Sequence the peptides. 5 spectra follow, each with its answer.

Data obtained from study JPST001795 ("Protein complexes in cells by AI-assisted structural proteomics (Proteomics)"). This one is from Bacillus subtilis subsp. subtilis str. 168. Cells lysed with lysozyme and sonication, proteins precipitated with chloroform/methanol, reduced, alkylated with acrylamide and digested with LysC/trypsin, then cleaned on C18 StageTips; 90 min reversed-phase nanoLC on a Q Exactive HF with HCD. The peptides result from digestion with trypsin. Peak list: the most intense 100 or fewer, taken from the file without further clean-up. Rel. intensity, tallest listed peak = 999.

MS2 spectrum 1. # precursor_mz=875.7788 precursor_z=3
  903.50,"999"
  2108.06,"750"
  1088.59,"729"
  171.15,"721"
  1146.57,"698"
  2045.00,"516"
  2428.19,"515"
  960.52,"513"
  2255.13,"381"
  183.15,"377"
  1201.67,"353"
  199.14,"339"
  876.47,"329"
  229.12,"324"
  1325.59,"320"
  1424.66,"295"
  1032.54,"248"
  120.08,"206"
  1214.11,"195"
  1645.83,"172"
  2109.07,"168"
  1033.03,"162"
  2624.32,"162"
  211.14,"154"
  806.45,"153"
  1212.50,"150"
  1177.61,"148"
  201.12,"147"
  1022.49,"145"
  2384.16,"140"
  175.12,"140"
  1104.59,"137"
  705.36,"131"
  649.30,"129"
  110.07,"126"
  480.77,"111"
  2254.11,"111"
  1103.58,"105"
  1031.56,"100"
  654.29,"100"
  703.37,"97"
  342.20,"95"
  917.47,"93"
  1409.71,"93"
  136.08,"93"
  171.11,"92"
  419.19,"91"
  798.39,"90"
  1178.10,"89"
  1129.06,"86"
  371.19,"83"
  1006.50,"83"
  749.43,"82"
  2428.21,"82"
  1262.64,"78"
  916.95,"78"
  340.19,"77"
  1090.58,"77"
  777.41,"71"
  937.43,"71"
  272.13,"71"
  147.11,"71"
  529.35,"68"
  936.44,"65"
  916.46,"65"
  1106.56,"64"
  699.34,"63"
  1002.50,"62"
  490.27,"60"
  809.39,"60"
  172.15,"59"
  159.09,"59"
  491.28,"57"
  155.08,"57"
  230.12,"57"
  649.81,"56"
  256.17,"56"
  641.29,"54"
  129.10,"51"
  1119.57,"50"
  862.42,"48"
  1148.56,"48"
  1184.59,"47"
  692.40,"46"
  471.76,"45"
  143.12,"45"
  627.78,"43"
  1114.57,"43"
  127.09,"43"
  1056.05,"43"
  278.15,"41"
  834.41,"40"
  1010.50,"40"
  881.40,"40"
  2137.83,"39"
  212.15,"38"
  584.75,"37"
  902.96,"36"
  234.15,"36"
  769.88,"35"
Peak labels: 147.11 is y1 +K | 960.52 is y9 | 480.77 is y9++ | 1031.56 is y10 +A | 1088.59 is y11 +G | 1201.67 is y12 +L | 1325.59 is b11 | 1424.66 is b12 +V | 129.10 is y1-H2O | 471.76 is y9-H2O++ | 120.08 is F immonium
Sequence: (ac)-M(ox)NLFNTLTQGFVLGAANADKVTNK
Confidence: fairly high

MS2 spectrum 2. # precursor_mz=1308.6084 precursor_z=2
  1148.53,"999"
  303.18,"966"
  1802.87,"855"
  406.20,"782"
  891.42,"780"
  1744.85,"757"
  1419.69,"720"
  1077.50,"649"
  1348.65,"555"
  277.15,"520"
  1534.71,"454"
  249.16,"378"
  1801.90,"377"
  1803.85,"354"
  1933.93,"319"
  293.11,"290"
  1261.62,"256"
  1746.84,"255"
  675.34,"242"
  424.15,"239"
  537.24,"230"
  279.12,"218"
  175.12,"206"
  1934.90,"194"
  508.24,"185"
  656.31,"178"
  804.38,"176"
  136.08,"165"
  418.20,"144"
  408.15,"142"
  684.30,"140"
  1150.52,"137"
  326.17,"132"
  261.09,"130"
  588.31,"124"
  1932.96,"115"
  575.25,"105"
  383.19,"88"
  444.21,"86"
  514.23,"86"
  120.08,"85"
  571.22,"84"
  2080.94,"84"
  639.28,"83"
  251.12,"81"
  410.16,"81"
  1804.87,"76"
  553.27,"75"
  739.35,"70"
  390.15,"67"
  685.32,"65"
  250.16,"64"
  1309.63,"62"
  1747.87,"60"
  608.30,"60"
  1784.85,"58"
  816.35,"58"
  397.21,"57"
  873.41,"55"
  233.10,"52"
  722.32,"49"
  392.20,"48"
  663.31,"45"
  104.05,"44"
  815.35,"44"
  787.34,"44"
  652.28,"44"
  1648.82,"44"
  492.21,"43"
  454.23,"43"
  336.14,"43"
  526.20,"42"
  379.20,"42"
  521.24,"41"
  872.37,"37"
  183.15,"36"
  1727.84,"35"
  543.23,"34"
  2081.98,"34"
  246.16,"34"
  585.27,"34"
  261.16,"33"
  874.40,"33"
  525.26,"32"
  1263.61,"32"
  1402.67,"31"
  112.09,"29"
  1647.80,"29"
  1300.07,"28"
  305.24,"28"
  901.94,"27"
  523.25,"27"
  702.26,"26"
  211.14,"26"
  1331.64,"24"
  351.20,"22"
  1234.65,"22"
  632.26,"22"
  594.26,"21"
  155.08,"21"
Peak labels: 175.12 is y1 +R | 246.16 is y2 +A | 303.18 is y3 +G | 418.20 is y4 +D | 588.31 is y6 +GL | 675.34 is y7 +S | 804.38 is y8 +E | 891.42 is y9 +S | 1077.50 is y10 +W | 1148.53 is y11 +A | 1261.62 is y12 +I | 1348.65 is y13 +S | 1419.69 is y14 +A | 1534.71 is y15 +D | 1647.80 is y16 +L | 1744.85 is y17 +P | 277.15 is b2 +LY | 406.20 is b3 +E | 537.24 is b4 +M | 684.30 is b5 +F | 815.35 is b6 +M | 872.37 is b7 +G | 873.41 is y9-H2O | 874.40 is y9-NH3 | 1784.85 is y18-NH3 | 249.16 is a2 | 656.31 is a5 | 155.08 is int GP | 183.15 is int PL-CO | 211.14 is int PL | 233.10 is int EM-CO | 251.12 is int MF-CO | 261.09 is int EM | 279.12 is int MF | 293.11 is int YE | 326.17 is int PLD | 336.14 is int FMG | 383.19 is int GPLD | 397.21 is int PLDA | 410.16 is int MFM | 424.15 is int YEM | 571.22 is int YEMF | 104.05 is M immonium | 112.09 is R-NH3 immonium | 120.08 is F immonium | 136.08 is Y immonium | 250.16 is a2 iso1
Sequence: LYEMFMGPLDASIAWSESGLDGAR
Confidence: high

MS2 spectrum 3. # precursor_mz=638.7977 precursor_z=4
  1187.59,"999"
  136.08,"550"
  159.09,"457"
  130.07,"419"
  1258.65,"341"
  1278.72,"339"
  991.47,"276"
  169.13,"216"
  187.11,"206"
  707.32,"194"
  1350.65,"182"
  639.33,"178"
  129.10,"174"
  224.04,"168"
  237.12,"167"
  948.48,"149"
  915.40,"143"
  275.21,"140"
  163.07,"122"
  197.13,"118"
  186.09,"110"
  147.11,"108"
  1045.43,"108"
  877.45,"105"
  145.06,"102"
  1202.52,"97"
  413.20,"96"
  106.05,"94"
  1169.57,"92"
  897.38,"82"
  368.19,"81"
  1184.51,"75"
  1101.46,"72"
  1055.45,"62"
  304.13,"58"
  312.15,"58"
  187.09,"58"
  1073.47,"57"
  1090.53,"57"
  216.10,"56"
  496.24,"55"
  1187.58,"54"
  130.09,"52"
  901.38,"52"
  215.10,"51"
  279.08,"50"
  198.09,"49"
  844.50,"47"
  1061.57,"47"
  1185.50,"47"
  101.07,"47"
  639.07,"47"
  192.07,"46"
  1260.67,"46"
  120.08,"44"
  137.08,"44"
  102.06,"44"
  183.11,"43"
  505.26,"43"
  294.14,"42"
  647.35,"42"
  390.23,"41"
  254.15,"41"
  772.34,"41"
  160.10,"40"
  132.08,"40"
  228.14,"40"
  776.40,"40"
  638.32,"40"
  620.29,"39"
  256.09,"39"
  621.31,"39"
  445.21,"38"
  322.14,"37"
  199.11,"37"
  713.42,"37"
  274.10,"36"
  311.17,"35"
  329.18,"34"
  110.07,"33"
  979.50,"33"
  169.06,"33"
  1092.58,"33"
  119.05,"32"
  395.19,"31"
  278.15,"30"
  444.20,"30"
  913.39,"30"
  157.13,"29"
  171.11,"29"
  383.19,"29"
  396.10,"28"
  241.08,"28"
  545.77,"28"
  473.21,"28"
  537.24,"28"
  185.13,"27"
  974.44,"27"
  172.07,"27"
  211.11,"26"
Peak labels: 147.11 is y1 +K | 275.21 is y2 +K | 390.23 is y3 +D | 505.26 is y4 +D | 620.29 is y5 +D | 707.32 is y6 +S | 312.15 is y8+++ +NI | 991.47 is y9 +G | 496.24 is y9++ | 1090.53 is y10 +V | 545.77 is y10++ | 1187.59 is y11 +P | 1350.65 is y12 +Y | 228.14 is b2 +LN | 915.40 is b9 | 1101.46 is b10 +W | 1202.52 is b11 +T | 129.10 is y1-H2O | 130.09 is y1-NH3 | 187.11 is y3-NH3++ | 974.44 is y9-NH3 | 1169.57 is y11-H2O | 211.11 is b2-NH3 | 897.38 is b9-H2O | 1184.51 is b11-H2O | 1185.50 is b11-NH3 | 1073.47 is b20-NH3++ | 169.13 is int PV-CO | 172.07 is int NG | 197.13 is int PV | 254.15 is int PVG | 256.09 is int DSA-H2O | 274.10 is int DSA | 368.19 is int PVGN | 110.07 is H immonium | 136.08 is Y immonium | 159.09 is W immonium | 137.08 is Y immonium iso1 | 160.10 is W immonium iso1
Sequence: LNGYHGDSAWTYPVGNISDDDKK
Confidence: high

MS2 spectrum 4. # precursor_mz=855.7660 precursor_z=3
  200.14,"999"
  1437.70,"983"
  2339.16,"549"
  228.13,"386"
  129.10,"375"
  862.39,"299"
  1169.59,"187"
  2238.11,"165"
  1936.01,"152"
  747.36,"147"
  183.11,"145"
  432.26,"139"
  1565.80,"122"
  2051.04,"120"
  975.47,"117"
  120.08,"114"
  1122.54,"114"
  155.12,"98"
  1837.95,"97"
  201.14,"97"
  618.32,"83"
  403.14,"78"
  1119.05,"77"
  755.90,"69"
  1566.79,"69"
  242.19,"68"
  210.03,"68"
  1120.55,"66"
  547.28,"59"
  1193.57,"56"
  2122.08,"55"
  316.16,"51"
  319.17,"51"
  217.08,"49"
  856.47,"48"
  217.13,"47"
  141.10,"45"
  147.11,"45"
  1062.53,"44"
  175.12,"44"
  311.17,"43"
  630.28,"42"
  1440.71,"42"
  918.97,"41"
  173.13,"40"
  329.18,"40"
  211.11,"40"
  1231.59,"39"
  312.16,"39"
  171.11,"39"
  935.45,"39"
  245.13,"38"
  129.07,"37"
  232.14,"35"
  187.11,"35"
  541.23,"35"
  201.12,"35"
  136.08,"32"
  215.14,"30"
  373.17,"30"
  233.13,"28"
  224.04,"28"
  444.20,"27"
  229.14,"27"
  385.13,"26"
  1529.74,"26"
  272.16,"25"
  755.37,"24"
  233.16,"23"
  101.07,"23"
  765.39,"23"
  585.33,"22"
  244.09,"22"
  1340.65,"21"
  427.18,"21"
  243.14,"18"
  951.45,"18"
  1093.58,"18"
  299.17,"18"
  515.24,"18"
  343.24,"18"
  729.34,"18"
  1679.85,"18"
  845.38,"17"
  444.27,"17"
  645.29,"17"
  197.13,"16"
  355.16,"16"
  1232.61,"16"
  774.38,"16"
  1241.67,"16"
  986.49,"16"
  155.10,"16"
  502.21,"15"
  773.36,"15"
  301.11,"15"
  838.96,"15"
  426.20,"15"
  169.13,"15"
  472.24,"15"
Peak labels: 175.12 is y1 +R | 232.14 is y2 +G | 319.17 is y3 +S | 432.26 is y4 +I | 547.28 is y5 +D | 618.32 is y6 +A | 747.36 is y7 +E | 862.39 is y8 +D | 975.47 is y9 +I | 1122.54 is y10 +F | 1193.57 is y11 +A | 1340.65 is y12 +F | 1437.70 is y13 +P | 1565.80 is y14 +K | 918.97 is y17++ +SAL | 1936.01 is y18 +V | 2051.04 is y19 +D | 2122.08 is y20 +A | 1119.05 is y21++ +D | 1169.59 is y22++ +T | 228.13 is b2 +NL | 329.18 is b3 +T | 444.20 is b4 +D | 515.24 is b5 +A | 630.28 is b6 +D | 729.34 is b7 +V | 211.11 is b2-NH3 | 311.17 is b3-H2O | 312.16 is b3-NH3 | 426.20 is b4-H2O | 427.18 is b4-NH3 | 200.14 is a2 | 173.13 is int IS-CO | 183.11 is int IS-H2O | 187.11 is int VS | 197.13 is int LT-H2O | 201.12 is int IS | 215.14 is int LT | 217.08 is int TD | 217.13 is int PF-CO | 242.19 is int LK | 245.13 is int PF | 272.16 is int SAL | 316.16 is int PFA | 373.17 is int ADVS | 403.14 is int TDAD | 120.08 is F immonium | 201.14 is a2 iso1 | 229.14 is b2 iso1 | 1566.79 is y14 iso1
Sequence: NLTDADVSALKPFAFIDEADISGR
Confidence: high

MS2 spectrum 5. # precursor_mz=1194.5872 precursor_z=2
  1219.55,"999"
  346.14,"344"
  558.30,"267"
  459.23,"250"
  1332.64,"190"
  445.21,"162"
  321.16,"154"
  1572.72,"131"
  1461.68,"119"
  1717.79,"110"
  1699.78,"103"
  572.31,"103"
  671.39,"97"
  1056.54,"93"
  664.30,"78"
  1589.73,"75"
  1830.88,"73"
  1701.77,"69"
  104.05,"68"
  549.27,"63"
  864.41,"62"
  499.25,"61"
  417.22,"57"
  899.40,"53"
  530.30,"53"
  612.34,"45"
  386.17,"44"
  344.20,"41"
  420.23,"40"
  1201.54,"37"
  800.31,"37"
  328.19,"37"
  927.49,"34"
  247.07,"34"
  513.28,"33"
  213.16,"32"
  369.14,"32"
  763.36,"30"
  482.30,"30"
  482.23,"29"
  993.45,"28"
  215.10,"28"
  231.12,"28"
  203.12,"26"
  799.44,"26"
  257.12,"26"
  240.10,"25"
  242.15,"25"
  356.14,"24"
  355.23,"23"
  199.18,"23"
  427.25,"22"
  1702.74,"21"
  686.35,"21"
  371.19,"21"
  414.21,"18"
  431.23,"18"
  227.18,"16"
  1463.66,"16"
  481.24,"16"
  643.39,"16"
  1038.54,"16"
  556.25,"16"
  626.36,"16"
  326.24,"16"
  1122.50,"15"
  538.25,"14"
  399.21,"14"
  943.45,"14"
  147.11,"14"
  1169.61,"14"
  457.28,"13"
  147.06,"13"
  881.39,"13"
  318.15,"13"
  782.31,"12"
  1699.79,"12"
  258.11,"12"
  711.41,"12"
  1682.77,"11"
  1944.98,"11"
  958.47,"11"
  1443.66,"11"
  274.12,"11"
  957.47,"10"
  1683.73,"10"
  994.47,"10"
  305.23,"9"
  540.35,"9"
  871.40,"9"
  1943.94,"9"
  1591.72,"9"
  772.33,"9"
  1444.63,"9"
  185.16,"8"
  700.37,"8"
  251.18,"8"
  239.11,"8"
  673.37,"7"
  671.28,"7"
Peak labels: 147.11 is y1 +K | 321.16 is y2 +C[+71.0371] | 420.23 is y3 +V | 549.27 is y4 +E | 664.30 is y5 +D | 763.36 is y6 +V | 864.41 is y7 +T | 993.45 is y8 +E | 1122.50 is y9 +E | 1219.55 is y10 +P | 1332.64 is y11 +I | 1461.68 is y12 +E | 1589.73 is y13 +Q | 1717.79 is y14 +Q | 1830.88 is y15 +I | 215.10 is b2 +VD | 346.14 is b3 +M | 445.21 is b4 +V | 558.30 is b5 +L | 671.39 is b6 +I | 799.44 is b7 +Q | 927.49 is b8 +Q | 1056.54 is b9 +E | 1201.54 is y10-H2O | 1443.66 is y12-H2O | 1572.72 is y13-NH3 | 1699.79 is y14-H2O | 1038.54 is b9-H2O | 318.15 is a3 | 417.22 is a4 | 530.30 is a5 | 643.39 is a6 | 185.16 is int VL-CO | 199.18 is int LI-CO | 203.12 is int MV-CO | 213.16 is int VL | 227.18 is int LI | 231.12 is int MV | 240.10 is int QE-H2O | 242.15 is int IQ | 247.07 is int DM | 257.12 is int QQ | 258.11 is int QE | 274.12 is int VC[+71.0371] | 326.24 is int VLI | 344.20 is int MVL | 355.23 is int LIQ | 356.14 is int PEE | 371.19 is int QEI | 386.17 is int QQE | 457.28 is int MVLI | 459.23 is int DMVL | 499.25 is int IQQE | 104.05 is M immonium
Sequence: VDMVLIQQEIPEETVDEVC[+71.0371]K
Confidence: fairly high